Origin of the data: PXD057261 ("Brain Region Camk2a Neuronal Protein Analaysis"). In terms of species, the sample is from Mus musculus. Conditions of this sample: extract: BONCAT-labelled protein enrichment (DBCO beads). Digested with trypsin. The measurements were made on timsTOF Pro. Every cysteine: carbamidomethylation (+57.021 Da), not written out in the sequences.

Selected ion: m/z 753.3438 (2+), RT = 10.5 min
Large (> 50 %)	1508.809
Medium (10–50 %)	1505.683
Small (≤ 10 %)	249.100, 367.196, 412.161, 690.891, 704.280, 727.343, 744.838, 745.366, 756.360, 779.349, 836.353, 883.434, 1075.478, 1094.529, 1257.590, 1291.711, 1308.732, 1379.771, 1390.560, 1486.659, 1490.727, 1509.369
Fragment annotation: 367.196 -> y3, 727.343 -> y6, 883.434 -> y8, 1094.529 -> y10, 1257.590 -> y11, 249.100 -> b2, 412.161 -> b3, 779.349 -> b7, 744.838 -> parent-NH3++, 1505.683 -> parent
Hits: {"(pyro)-EHYPNGVCTVYGK": "very low, 35%"}